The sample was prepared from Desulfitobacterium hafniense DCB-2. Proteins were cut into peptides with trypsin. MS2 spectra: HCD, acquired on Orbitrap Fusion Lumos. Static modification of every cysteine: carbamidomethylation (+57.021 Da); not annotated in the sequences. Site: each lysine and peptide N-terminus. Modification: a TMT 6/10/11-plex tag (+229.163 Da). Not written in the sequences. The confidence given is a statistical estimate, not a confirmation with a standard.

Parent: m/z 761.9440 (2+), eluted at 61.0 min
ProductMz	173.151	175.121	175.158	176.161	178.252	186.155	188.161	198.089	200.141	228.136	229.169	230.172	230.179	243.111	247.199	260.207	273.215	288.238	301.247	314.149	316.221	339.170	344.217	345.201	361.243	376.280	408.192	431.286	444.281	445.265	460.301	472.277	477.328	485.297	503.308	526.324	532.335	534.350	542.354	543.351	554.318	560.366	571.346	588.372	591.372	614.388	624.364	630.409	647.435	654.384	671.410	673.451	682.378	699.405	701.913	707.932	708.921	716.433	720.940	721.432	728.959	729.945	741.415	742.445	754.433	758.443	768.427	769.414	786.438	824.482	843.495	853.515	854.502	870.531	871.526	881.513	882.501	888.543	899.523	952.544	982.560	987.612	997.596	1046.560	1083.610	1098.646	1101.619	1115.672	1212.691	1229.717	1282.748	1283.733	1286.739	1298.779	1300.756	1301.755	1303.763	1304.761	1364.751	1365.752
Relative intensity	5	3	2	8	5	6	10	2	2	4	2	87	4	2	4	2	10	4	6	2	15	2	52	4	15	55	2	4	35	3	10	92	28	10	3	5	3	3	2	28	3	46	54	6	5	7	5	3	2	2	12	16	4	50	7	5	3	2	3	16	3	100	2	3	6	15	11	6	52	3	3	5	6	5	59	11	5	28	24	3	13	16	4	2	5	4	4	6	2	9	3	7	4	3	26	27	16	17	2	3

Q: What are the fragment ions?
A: 200.141 [internal QV-CO], 228.136 [internal QV], 230.172 [whole tag], 316.221 [a1+], 344.217 [b1+], 376.280 [y1+], 444.281 [a2+], 460.301 [y2-NH3+], 472.277 [b2+], 477.328 [y2+], 543.351 [a3+], 554.318 [b3-NH3+], 560.366 [y3-CH4SO+], 571.346 [b3+], 624.364 [y3+], 671.410 [a4+], 673.451 [y4-CH4SO+], 682.378 [b4-NH3+], 699.405 [b4+], 729.945 [parent-CH4SO++], 758.443 [a5+], 768.427 [b5-H2O+], 769.414 [b5-NH3+], 786.438 [b5+], 824.482 [y5+], 871.526 [a6+], 881.513 [b6-H2O+], 882.501 [b6-NH3+], 888.543 [y6-CH4SO+], 899.523 [b6+], 952.544 [y6+], 982.560 [b7-CH4SO+], 987.612 [y7-CH4SO+], 1046.560 [b7+], 1083.610 [b8-CH4SO+], 1115.672 [y8-CH4SO+]

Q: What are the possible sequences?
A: NQVQSIM(+15.99)TK
Certainty: high

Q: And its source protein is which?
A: Uncharacterized protein (Dhaf_2679, B8FW93), residues 303 to 311.

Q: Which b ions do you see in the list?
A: b1, b2, b3, b4, b5, b6 and b7.

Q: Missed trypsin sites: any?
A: None present.

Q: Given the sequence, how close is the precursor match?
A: The calculated m/z equals 761.9368; accordingly, the error equals +9.4 ppm.